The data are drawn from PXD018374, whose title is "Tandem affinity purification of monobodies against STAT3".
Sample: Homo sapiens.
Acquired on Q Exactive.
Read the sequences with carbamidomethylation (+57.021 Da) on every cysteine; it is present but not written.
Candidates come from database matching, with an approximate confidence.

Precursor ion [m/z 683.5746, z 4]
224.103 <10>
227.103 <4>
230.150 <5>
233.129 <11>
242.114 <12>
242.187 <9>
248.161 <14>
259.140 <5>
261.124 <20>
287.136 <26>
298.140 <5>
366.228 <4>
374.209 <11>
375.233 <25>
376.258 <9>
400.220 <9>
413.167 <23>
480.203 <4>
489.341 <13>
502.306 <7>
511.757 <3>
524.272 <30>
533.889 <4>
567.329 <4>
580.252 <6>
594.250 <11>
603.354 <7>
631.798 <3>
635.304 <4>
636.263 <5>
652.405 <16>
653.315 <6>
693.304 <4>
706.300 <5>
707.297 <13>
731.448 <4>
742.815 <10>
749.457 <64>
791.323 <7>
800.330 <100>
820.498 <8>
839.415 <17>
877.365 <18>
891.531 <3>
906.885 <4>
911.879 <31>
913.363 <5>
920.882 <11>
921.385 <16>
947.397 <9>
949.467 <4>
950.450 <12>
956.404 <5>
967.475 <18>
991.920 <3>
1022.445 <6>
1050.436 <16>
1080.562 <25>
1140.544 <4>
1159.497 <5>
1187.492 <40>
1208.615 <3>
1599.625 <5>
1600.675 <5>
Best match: YCRPESQEHPEADPGSAAPYLKTK, probability 99%
Elemental formula: C118H179N33O40S | Monoisotopic mass: 2730.2708 Da | Error: -0.5 ppm | Matched intensity: 77% | Backbone bonds with an ion: 16 of 23 | Source protein: Signal transducer and activator of transcription 3 (STAT3, P40763) | Taxon: Homo sapiens | Precursor neutral mass: 2730.269 Da | Order not fixed by the main ion series: Y1-R3, P4-E5, S6-Q7, P10-E11, P14-G15, T23-K24
Marked peaks: 248.16 [y2], 376.26 [y3], 489.34 [y4], 652.41 [y5], 749.46 [y6], 375.23 [y6 2+], 820.50 [y7], 891.53 [y8], 480.20 [b3], 706.30 [b5], 921.39 [b7], 1050.44 [b8], 1187.49 [b9], 594.25 [b9 2+], 707.30 [b11 2+], 742.82 [b12 2+], 800.33 [b13 2+], 533.89 [b13 3+], 877.37 [b15 2+], 920.88 [b16 2+], 956.40 [b17 2+], 991.92 [b18 2+], 230.15 [y2-H2O], 731.45 [y6-H2O], 366.23 [y6-H2O 2+], 791.32 [b13-H2O 2+], 911.88 [b16-H2O 2+], 947.40 [b17-H2O 2+], 1022.45 [a8], 1159.50 [a9], 224.10 [internal PGS-H2O], 227.10 [internal PE], 233.13 [internal PY-CO], 242.11 [internal PGS], 242.19 [internal LK], 261.12 [internal PY], 287.14 [internal GSAA], 298.14 [internal PEA], 374.21 [internal PYL], 413.17 [internal PEAD], 502.31 [internal PYLK], 603.35 [internal PYLKT]